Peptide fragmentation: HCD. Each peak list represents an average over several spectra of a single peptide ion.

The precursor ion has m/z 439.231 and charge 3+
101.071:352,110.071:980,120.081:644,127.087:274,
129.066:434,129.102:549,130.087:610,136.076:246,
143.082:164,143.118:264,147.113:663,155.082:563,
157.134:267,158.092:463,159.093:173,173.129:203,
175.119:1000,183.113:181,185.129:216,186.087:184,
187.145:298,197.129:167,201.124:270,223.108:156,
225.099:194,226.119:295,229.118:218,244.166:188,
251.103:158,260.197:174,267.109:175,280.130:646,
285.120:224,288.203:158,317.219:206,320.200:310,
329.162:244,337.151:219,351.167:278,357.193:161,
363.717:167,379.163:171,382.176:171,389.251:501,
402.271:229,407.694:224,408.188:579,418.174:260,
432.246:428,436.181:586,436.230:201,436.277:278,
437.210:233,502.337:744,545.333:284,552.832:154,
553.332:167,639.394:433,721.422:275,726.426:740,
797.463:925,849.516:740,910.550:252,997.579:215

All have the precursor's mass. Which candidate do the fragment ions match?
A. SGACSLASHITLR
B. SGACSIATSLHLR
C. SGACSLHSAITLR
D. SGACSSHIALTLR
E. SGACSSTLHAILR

SGACSLASHITLR, labeled A. The b and y ion matches total 11 for A, 7 for B, 8 for C, 7 for D and 4 for E.

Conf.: high
Peak identities: immonium H = 110.071 | y_1-NH3 = 158.092 | y_1 = 175.119 | y_2 = 288.203 | y_5++ = 320.200 | y_6++ = 363.717 | y_3 = 389.251 | y_4 = 502.337 | y_5 = 639.394 | y_6 = 726.426 | y_7 = 797.463 | y_8 = 910.550 | y_9 = 997.579